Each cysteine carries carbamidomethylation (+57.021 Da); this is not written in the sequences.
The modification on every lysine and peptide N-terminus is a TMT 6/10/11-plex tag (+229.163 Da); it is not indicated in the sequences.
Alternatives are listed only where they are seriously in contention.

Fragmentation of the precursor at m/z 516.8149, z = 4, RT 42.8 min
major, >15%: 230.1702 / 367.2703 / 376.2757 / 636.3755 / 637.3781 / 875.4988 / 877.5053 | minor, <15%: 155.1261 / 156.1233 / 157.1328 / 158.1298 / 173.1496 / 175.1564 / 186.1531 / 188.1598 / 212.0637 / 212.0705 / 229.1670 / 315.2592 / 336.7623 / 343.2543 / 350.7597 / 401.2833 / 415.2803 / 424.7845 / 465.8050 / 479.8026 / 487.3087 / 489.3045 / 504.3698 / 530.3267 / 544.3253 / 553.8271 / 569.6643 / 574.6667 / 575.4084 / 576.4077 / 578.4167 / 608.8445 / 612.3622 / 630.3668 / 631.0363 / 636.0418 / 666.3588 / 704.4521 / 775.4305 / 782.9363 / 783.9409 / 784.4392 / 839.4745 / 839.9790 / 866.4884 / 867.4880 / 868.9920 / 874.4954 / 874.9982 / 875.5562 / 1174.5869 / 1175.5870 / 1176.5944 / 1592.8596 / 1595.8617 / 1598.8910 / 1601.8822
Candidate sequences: {"LKEEEEDKK": 0.99}
PTMs: only the fixed ones
Elemental formula: C80[13C]16H162N16[15N]4O28
Precursor mass error: +0.9 ppm
Matched intensity: 39%
Protein: Calreticulin (Calr, P14211)
Protein positions: 367-375
Organism: Mus musculus
Stretches of unproven order: none
Identified fragments: {"intact tag": 230.1702, "a1": 315.2592, "b1": 343.2543, "b2++": 350.7597, "y2++": 367.2703, "y1": 376.2757, "b3++": 415.2803, "y3++": 424.7845, "b4++": 479.8026, "y4++": 489.3045, "b5++": 544.3253, "y5++": 553.8271, "y8+++": 574.6667, "b6++": 608.8445, "b7++": 666.3588}

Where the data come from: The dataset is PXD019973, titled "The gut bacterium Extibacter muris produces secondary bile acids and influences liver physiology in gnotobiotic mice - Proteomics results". Origin (species): Mus musculus. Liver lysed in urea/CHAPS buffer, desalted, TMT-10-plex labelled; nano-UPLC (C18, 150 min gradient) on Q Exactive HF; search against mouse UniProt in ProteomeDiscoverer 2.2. Experimental condition: material: liver. Proteins were proteolysed with trypsin. Instrument for these spectra: Q Exactive HF.